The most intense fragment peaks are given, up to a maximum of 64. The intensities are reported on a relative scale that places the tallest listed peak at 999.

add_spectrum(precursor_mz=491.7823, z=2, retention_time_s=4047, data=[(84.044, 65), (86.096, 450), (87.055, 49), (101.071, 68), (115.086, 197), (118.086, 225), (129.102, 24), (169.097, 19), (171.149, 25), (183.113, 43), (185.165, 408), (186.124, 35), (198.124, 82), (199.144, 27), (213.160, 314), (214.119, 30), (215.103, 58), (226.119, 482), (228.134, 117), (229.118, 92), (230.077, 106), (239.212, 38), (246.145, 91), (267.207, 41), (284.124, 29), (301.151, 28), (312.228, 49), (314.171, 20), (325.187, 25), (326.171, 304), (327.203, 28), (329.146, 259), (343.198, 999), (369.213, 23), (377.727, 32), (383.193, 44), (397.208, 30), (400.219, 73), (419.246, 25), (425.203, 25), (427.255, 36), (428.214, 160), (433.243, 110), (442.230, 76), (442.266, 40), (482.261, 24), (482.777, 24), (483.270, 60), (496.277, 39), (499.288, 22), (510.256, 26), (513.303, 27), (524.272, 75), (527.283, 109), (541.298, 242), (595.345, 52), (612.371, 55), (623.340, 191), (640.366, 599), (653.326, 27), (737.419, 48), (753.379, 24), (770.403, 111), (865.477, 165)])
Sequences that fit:
  IVVDNVPQV, 99%
Mods: none | Molecular formula: C44H75N11O14 | Bond coverage: 7 of 8 | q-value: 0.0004 | Protein's organism: Homo sapiens
Fragment matches: {"84.044": "immonium Q-NH3", "86.096": "immonium L/I", "87.055": "immonium N", "101.071": "immonium Q", "118.086": "y1", "171.149": "internal-VV-CO", "185.165": "a2", "186.124": "internal-NV-CO", "198.124": "internal-PQ-CO", "199.144": "internal-VV", "213.160": "b2", "214.119": "internal-NV", "215.103": "internal-VD", "226.119": "internal-PQ", "228.134": "y2-H2O", "229.118": "y2-NH3", "230.077": "internal-DN", "246.145": "y2", "312.228": "b3", "314.171": "internal-VVD", "325.187": "y3-H2O", "326.171": "y3-NH3", "329.146": "internal-VDN", "343.198": "y3", "427.255": "b4", "428.214": "internal-VVDN", "442.266": "y4", "482.777": "parent-H2O^2", "483.270": "parent-NH3^2", "513.303": "a5", "524.272": "b5-NH3", "541.298": "b5", "612.371": "a6", "623.340": "b6-NH3", "640.366": "b6", "653.326": "y6-H2O", "737.419": "b7", "753.379": "y7-NH3", "770.403": "y7", "865.477": "b8"}

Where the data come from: Sample origin: Homo sapiens. Sample conditions: run type: fraction series; strain: SK-N-MC expressing HLA-A*02:01; material: cells; health: Ewing sarcoma; treatment: interferon gamma; dose: 100 IU/mL; time: 24 h; extract: HLA class I peptides (bb7.2 immunoprecipitation); fraction: 7. The spectra come from peptides that were not subjected to protease digestion. Instrument: Orbitrap Fusion, HCD.